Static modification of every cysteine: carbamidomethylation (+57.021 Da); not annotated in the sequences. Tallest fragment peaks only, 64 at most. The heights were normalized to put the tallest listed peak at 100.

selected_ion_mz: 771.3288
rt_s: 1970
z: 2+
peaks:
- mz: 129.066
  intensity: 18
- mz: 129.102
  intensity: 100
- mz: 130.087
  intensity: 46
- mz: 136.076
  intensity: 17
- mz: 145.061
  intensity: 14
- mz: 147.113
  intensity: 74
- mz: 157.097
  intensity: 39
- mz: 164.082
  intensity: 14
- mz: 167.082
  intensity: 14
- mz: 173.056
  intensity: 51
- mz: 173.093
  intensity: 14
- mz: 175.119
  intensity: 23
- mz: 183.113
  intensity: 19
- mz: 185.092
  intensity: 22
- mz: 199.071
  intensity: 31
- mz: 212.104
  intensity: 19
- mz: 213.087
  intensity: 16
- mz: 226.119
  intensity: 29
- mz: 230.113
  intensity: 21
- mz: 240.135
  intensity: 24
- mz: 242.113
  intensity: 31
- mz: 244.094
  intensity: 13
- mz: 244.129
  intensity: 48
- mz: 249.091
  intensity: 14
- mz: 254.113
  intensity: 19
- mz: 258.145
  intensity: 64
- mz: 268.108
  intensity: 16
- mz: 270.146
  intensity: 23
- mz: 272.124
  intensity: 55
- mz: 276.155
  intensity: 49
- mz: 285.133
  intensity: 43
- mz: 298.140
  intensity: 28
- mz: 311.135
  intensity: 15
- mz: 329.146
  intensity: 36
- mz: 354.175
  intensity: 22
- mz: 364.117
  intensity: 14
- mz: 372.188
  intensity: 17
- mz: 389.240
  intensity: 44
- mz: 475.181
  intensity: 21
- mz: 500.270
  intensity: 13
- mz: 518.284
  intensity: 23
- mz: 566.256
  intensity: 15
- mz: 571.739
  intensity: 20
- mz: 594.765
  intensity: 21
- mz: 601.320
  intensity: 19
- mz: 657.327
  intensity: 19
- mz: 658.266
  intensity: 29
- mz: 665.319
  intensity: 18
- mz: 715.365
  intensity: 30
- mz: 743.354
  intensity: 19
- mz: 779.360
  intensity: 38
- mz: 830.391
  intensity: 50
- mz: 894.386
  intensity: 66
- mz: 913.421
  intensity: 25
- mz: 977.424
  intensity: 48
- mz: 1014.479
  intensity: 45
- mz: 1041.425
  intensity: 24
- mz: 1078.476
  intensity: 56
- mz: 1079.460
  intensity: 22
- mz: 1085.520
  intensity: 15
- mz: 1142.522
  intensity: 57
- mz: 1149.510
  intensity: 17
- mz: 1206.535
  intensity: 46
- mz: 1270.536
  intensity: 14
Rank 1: DGVGATM(ox)DNM(ox)ELEK
Posterior probability: 0.99
Modified residues: oxidation on M7 and oxidation on M10 | Molecular formula: C60H100N16O27S2 | Matched intensity: 60% | Source protein: Elongation factor G 2 (fusA2, Q73NV3) | Location: 45-58 | Species: Treponema denticola
Fragment matches: 129.102 is y1-H2O+, 147.113 is y1+, 894.386 is y7+, 258.145 is y2-H2O+, 1078.476 is y9-CH4SO+, 272.124 is b3+, 173.056 is b2+, 830.391 is y7-CH4SO+, 276.155 is y2+, 244.129 is a3+, 977.424 is y8-CH4SO+, 130.087 is y1-NH3+, 1206.535 is y11-CH4SO+, 389.240 is y3+, 779.360 is y6+, 329.146 is b4+, 715.365 is y6-CH4SO+, 1041.425 is y8+, 518.284 is y4+, 230.113 is int GAT, 571.739 is y9++, 254.113 is b3-H2O+, 601.320 is y5-CH4SO+, 212.104 is int GAT-H2O, 665.319 is y5+, 1149.510 is y10-CH4SO+, 311.135 is b4-H2O+, 145.061 is a2+, 364.117 is int TM(ox)D, 1270.536 is y11+, 500.270 is y4-H2O+

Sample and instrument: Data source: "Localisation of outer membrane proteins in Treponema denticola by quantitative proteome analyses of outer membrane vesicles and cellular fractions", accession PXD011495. Sample from Treponema denticola ATCC 35405. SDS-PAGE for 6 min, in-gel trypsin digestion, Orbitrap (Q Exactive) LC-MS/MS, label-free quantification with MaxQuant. The sample: strain: ATCC 35405. The protein sample was treated with trypsin for digestion. MS2 spectra: HCD, acquired on Q Exactive.